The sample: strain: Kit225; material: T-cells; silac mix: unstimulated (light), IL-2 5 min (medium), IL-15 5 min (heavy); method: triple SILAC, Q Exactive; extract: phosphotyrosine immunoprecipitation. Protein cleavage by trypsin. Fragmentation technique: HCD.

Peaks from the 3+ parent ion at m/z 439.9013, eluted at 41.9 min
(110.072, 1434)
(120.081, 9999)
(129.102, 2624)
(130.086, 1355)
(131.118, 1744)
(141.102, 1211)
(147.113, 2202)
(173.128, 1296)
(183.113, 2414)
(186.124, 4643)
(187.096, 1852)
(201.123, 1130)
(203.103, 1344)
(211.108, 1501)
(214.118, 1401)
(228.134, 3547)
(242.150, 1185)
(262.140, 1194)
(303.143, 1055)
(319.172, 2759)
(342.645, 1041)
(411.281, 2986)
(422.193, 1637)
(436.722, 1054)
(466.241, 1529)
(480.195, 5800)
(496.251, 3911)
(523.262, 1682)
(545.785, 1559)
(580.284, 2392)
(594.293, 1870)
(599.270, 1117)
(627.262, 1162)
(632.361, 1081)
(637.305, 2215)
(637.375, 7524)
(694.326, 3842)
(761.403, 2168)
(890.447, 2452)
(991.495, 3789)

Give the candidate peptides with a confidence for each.
LNVTEQ(+0.98)EKIDK
Confidence: confident, 99%

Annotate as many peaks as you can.
129.102 is y1-18, 130.086 is y1-17, 147.113 is y1, 211.108 is b2-17, 228.134 is b2, 262.140 is y2, 436.722 is y7-18^2, 496.251 is y8^2, 545.785 is y9^2, 594.293 is y10-17^2, 632.361 is y5, 761.403 is y6, 890.447 is y7, 991.495 is y8

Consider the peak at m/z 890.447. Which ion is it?
What appears at m/z 890.447 is y7, namely the last 7 residues (EQEKIDK), charge 1+.

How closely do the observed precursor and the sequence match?
The theoretical value, m/z 439.9014, yields a relative error of -0.2 ppm.